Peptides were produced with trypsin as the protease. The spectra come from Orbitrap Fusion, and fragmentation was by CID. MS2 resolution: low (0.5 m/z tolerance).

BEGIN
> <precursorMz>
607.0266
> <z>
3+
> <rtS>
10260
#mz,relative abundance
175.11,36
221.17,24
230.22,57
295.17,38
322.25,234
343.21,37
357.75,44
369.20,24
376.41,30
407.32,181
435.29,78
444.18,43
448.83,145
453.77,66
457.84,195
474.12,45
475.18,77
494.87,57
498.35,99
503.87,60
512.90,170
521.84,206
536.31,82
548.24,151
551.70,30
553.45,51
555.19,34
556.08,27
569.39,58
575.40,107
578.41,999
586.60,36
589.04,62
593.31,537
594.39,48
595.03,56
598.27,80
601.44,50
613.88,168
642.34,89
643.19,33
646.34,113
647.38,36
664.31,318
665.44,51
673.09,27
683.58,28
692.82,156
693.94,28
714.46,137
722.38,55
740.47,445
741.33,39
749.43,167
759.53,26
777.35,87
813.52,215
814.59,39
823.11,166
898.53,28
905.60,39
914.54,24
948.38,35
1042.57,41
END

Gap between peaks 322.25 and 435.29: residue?
The peaks are 113.04 apart, matching leucine or isoleucine (L/I) with residue mass 113.08.

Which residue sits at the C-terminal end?
Residue: arginine (R).

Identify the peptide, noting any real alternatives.
[TMT6plex]-GSLGGLVTQLAGTLFR
ID confidence: 99%
Not ruled out: none found

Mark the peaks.
578.41 = b10^2, 593.31 = y5, 740.47 = b14-18^2, 664.31 = y6, 322.25 = y2, 813.52 = b7, 521.84 = b9^2, 457.84 = b8^2, 407.32 = b7^2, 512.90 = b9-18^2, 613.88 = b11^2, 749.43 = b14^2, 823.11 = b15^2, 692.82 = b13^2, 448.83 = b8-18^2, 714.46 = b6, 646.34 = y6-18, 575.40 = y5-18, 642.34 = b12^2, 777.35 = y7, 536.31 = y4, 435.29 = y3, 503.87 = y9^2, 569.39 = b10-18^2, 553.45 = y10^2, 665.44 = y6+i, 594.39 = y5+i, 1042.57 = b9, 905.60 = y8, 814.59 = b7+i, 175.11 = y1, 759.53 = y7-18, 914.54 = b8

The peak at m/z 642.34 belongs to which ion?
The ion observed at m/z 642.34 is b12^2. It represents the first 12 residues (GSLGGLVTQLAG), charge 2+.